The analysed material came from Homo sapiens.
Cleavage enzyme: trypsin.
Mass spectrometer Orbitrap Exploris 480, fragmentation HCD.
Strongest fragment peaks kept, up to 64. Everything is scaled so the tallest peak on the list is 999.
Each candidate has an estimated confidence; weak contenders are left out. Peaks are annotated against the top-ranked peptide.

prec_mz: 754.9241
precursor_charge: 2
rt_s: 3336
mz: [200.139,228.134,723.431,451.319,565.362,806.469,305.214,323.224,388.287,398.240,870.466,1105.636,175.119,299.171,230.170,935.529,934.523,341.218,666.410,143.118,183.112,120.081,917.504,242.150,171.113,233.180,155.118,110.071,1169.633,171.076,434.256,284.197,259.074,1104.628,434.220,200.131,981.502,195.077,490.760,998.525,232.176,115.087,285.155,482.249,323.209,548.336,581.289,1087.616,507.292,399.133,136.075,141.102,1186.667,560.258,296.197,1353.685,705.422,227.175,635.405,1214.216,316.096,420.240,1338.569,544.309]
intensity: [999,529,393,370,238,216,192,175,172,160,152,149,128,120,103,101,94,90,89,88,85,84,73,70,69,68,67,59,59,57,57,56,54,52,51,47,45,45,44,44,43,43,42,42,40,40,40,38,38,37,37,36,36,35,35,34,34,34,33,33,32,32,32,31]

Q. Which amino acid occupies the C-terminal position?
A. Lysine, K.

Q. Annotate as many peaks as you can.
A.
IG-CO internal 143.118
IG internal 171.113
a2 200.139
II internal 227.175
b2 228.134
LQ internal 242.150
IIG internal 284.197
GLQ internal 299.171
whole tag 305.214
b3-H2O 323.209
b3 341.218
b4 398.240
y1 451.319
y6-H2O++ 490.760
y2-NH3 548.336
y2 565.362
y3 666.410
y4-H2O 705.422
y4 723.431
y5-CH4SO 806.469
y5 870.466
y6-CH4SO 934.523
y6-CH4SO iso1 935.529
y6-NH3 981.502
y6 998.525
y8-CH4SO 1104.628

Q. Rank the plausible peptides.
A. NIIGLQM[+15.9949]GTNK[+304.2071]
ID confidence: 0.99
Other possibilities: -

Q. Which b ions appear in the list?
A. b2, b3 and b4.

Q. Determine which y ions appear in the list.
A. y1, y2, y3, y4, y5 and y6.

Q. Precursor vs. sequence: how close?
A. From the calculated m/z, 754.9249, an error of -1.1 ppm follows.

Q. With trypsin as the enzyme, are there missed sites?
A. None present.